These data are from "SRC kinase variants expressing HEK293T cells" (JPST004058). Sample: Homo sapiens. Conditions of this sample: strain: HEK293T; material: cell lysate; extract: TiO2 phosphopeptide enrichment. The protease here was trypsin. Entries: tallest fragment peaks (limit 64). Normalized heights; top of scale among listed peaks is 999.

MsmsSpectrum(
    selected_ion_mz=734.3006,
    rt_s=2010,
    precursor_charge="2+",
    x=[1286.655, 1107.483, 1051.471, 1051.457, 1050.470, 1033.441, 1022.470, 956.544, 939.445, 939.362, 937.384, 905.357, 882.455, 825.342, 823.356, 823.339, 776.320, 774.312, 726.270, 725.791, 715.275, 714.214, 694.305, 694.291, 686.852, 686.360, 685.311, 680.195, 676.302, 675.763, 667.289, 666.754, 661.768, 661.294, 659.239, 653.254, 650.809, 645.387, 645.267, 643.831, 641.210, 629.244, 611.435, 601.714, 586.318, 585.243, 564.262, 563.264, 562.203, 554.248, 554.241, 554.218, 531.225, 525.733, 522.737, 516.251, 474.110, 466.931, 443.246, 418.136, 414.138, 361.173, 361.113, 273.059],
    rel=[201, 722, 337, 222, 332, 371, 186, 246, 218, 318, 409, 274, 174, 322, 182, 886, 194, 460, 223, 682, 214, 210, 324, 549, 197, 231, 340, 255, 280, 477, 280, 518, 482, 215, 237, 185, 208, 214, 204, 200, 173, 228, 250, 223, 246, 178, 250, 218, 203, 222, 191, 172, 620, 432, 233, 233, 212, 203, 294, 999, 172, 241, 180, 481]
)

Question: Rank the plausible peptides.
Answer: YRNEMENLGY(+79.97)V
Probability correct: 99%

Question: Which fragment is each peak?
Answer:
| m/z | ion |
|---|---|
| 361.113 | y(2) |
| 418.136 | y(3) |
| 531.225 | y(4) |
| 645.267 | y(5) |
| 774.312 | y(6) |
| 905.357 | y(7) |
| 563.264 | b(4) |
| 694.305 | b(5) |
| 823.339 | b(6) |
| 937.384 | b(7) |
| 1050.470 | b(8) |
| 525.733 | b(8)^2 |
| 1107.483 | b(9) |
| 554.248 | b(9)^2 |
| 675.763 | b(10)^2 |
| 1033.441 | b(8)-NH3 |
| 666.754 | b(10)-H2O^2 |
| 1022.470 | a(8) |
| 685.311 | precursor-H3PO4^2 |
| 725.791 | precursor-NH3^2 |
| 1051.471 | b(8) M+1 |

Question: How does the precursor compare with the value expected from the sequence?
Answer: Since the calculated m/z is 734.3023, the error works out to -2.4 ppm.

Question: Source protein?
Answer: Zinc finger matrin-type protein 3 (ZMAT3, Q9HA38), residues 279 to 289.

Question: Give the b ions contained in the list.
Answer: b4, b5, b6, b7, b8, b9 and b10.

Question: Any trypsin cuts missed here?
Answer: 1: after R2.